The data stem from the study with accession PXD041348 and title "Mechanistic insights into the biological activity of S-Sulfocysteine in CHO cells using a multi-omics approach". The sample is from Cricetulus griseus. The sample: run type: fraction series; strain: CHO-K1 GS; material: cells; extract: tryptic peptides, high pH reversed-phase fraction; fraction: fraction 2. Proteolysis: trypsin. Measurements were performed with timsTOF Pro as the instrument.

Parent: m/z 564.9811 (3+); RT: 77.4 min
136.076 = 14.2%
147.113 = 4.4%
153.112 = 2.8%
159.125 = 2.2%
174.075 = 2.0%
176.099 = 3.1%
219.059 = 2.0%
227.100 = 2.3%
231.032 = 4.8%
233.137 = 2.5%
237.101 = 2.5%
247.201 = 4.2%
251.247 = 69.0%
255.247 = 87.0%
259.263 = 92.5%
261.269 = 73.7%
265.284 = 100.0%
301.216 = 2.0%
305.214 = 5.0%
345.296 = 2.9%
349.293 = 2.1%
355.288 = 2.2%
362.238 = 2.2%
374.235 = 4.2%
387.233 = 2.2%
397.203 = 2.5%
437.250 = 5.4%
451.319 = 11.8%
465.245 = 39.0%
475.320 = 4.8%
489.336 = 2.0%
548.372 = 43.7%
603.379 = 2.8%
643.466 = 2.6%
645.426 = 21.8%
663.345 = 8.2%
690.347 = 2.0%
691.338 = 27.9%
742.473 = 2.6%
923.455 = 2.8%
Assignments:
451.319 y1
548.372 y2
645.426 y3
742.473 y4
465.245 b1
691.338 b3
437.250 a1
663.345 a3
136.076 immonium Y
305.214 cleaved tag
Best match: (+304.21)-C(+57.02)PEPYPPPK(+304.21)
Certainty: 0.99
Not ruled out: nothing close
PTMs: a TMTpro tag on the N-terminus, carbamidomethylation on C1 and a TMTpro tag on K9
Elemental formula: C66[13C]14H123N13[15N]4O20S
Precursor error: +0.7 ppm
Cleavages seen: 6 of 8
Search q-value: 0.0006
Measured neutral mass: 1691.921 Da
Residues whose order the peaks leave open: P2-E3, P4-Y5